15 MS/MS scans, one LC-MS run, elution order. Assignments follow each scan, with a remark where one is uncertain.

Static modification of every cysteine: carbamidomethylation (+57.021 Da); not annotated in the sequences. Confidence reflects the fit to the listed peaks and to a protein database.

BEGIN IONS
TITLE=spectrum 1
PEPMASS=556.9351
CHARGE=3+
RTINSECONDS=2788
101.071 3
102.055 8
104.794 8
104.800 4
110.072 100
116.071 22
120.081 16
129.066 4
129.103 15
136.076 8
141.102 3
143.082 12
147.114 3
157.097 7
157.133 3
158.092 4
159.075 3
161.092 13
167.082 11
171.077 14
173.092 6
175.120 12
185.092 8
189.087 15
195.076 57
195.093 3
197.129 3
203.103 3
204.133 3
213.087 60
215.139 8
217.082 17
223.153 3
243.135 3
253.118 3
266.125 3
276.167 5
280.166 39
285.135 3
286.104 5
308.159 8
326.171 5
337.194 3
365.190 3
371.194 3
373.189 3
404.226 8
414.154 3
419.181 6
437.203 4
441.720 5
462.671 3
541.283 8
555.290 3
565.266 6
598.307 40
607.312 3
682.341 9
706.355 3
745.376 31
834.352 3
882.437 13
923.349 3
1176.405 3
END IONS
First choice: not identified

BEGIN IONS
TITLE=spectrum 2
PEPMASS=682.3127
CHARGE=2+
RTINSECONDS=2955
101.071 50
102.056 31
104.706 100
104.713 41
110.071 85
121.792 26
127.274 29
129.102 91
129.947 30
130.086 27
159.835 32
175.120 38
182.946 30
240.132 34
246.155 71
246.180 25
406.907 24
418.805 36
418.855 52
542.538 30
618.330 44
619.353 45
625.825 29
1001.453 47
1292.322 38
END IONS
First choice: no reliable match

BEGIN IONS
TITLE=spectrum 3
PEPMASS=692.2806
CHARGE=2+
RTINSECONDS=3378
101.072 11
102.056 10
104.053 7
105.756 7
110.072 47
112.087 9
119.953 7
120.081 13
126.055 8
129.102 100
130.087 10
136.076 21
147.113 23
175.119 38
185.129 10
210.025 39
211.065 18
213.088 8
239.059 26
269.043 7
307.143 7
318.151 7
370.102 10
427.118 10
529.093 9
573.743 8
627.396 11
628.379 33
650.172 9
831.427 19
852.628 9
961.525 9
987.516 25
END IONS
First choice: no reliable match

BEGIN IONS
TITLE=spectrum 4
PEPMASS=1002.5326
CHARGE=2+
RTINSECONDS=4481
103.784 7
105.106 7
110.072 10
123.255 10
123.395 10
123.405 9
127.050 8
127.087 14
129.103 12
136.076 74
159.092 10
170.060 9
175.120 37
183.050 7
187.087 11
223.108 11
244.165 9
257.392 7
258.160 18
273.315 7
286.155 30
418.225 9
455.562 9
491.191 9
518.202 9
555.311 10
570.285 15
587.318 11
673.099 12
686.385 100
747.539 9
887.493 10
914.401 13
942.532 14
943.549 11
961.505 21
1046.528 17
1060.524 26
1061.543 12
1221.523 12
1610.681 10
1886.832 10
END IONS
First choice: none found

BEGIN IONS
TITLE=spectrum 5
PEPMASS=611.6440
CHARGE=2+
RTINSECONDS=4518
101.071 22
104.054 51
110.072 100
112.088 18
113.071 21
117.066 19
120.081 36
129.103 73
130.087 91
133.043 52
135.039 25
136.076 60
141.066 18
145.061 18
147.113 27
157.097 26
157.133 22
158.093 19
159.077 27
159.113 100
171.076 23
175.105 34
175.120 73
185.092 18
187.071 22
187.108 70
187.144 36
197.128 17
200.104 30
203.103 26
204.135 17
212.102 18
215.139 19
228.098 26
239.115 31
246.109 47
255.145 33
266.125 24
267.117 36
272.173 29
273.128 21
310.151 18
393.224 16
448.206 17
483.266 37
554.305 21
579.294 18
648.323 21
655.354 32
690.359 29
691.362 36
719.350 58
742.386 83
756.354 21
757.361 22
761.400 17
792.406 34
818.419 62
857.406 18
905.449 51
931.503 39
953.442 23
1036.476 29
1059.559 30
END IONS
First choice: unknown

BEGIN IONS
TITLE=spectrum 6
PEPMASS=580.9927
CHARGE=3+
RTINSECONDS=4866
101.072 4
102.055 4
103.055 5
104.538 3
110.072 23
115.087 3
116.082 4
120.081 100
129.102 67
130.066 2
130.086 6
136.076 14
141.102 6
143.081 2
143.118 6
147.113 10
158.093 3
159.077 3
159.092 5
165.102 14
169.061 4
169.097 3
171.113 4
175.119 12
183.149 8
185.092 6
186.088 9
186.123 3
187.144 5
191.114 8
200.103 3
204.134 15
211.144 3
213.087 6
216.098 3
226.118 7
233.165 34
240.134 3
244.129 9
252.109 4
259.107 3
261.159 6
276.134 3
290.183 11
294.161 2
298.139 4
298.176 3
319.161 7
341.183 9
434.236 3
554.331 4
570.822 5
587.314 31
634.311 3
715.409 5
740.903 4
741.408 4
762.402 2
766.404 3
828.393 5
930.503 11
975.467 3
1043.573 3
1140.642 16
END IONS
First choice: unidentified

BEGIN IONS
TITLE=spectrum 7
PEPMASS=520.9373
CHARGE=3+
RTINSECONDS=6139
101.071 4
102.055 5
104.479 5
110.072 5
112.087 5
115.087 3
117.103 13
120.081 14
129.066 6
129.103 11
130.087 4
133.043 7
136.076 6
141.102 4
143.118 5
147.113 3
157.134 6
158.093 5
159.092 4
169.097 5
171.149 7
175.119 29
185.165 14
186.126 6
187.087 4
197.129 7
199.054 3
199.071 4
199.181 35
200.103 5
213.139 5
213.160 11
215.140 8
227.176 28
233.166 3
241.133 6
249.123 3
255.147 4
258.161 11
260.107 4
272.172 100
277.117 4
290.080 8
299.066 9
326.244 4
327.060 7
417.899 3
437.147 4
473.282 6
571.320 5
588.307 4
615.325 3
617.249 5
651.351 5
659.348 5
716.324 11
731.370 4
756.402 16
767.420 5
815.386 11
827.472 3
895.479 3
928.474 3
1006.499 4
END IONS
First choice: VCEFLQGRPEVAR
Confidence in the match: more likely than not
Runners-up: none in contention
Peak labels: {"175.12": "y1", "120.08": "imm. F", "133.04": "imm. C(cam)", "571.32": "y5", "102.06": "imm. E", "112.09": "imm. R-NH3", "651.35": "y11 2+", "767.42": "y7-NH3", "158.09": "y1-NH3", "101.07": "imm. Q", "731.37": "y12 2+", "260.11": "b2", "895.48": "y8-NH3"}
Apparently also in the isolation window: ILVVDDDPR, charge 2, m/z 521.28; its peaks: b2 227.18, y2 272.17, b3 326.24, y5 617.25, y6 716.32, y7 815.39, y8 928.47

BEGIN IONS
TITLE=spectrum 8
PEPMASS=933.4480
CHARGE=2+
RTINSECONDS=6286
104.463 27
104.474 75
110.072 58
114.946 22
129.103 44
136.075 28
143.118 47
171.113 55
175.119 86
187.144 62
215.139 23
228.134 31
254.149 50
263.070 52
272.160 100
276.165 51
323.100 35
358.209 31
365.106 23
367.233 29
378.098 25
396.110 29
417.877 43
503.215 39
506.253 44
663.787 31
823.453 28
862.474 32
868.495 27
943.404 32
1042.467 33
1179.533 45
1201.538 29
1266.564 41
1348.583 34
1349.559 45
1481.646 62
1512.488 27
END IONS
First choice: no peptide assigned

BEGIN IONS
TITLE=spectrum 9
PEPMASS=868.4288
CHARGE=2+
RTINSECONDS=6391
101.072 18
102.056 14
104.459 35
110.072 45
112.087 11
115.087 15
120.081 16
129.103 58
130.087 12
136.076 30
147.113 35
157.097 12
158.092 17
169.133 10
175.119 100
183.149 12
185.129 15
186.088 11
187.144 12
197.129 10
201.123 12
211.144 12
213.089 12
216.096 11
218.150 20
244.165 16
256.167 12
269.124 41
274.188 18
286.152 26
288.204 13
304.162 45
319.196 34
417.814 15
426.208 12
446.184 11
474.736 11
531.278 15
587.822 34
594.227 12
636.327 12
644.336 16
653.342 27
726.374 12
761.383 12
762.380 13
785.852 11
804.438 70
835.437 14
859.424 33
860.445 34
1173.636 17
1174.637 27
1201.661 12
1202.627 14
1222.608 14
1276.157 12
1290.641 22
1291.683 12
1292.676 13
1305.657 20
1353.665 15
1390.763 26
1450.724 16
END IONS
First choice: ERCPYAVVGVATEER
Confidence in the match: highly likely
Runners-up: none in contention
Peak labels: {"175.12": "y1", "304.16": "y2", "269.12": "b2-NH3", "860.45": "y8", "859.42": "precursor-H2O 2+", "136.08": "imm. Y", "286.15": "b2", "158.09": "y1-NH3", "102.06": "a1", "256.17": "int VVG", "761.38": "y7", "446.18": "b3", "112.09": "imm. R-NH3"}

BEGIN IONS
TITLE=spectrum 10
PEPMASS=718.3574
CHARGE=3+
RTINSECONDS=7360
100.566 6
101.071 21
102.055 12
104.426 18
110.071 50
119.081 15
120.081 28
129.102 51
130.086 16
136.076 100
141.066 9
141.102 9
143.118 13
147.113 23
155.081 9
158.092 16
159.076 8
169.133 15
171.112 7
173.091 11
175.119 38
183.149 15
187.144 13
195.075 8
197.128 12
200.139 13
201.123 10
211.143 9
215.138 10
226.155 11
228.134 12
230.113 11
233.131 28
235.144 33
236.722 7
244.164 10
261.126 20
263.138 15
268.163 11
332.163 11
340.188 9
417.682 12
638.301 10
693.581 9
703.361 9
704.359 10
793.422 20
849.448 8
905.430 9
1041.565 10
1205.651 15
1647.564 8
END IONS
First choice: unidentified

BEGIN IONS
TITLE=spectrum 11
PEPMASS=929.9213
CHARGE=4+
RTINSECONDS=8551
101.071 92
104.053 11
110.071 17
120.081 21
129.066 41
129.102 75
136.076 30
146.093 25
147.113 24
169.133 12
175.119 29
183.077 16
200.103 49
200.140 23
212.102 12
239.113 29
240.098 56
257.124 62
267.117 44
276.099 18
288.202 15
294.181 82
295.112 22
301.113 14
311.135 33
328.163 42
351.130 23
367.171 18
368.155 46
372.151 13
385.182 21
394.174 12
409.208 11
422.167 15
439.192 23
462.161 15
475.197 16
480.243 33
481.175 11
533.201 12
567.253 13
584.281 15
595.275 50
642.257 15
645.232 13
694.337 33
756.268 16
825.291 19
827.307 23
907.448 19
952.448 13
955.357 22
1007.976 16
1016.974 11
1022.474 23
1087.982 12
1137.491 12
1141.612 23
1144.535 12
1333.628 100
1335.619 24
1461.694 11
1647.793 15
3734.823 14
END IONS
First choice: no confident match

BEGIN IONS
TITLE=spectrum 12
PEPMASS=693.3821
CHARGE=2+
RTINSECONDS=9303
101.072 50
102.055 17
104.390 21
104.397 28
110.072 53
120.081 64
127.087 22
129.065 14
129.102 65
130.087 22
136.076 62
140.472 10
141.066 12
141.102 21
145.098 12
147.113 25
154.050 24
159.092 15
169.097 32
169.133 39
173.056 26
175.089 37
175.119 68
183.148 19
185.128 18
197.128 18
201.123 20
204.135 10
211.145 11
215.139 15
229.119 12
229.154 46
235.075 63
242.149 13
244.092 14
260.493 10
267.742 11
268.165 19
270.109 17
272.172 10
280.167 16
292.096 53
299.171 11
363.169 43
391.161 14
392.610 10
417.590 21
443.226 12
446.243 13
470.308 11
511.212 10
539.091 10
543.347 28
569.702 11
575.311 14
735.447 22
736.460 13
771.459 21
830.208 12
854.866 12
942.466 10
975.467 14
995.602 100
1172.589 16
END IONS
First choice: none found

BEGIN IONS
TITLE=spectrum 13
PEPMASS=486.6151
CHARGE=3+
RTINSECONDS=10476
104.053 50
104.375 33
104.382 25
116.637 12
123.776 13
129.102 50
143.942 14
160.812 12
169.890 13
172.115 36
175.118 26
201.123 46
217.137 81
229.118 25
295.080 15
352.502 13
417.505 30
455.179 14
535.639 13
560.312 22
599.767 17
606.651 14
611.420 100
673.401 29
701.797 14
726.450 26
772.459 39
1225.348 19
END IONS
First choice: IDITDKVIQSLGR
Confidence in the match: highly likely
Runners-up: none in contention
Peak labels: {"201.12": "a2", "772.46": "y7", "673.40": "y6", "175.12": "y1", "229.12": "b2", "560.31": "y5"}

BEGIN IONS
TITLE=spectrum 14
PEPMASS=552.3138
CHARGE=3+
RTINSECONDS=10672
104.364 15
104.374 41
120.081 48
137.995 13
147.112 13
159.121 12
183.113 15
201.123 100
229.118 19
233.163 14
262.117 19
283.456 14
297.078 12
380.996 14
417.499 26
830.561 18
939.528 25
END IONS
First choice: DLLFNLPQRPSVAGK
Confidence in the match: about even
Runners-up: none in contention
Peak labels: {"201.12": "a2", "120.08": "imm. F", "939.53": "y9", "262.12": "int FN", "229.12": "b2", "147.11": "y1"}

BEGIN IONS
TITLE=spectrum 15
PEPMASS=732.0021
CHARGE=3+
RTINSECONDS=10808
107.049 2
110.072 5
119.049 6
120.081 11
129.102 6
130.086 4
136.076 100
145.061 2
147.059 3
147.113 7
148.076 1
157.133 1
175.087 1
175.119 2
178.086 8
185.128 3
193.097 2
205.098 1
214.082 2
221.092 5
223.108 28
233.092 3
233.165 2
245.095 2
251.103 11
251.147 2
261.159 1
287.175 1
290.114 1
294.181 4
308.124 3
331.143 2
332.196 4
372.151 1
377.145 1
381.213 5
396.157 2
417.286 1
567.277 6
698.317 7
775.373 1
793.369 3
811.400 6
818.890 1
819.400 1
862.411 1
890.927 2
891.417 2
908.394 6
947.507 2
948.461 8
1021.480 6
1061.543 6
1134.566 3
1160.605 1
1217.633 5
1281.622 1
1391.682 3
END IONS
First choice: no reliable match

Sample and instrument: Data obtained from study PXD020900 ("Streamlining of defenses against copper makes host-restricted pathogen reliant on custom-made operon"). This one is from Bordetella bronchiseptica. Enzymatic digestion was performed using trypsin. The measurements were made on Q Exactive.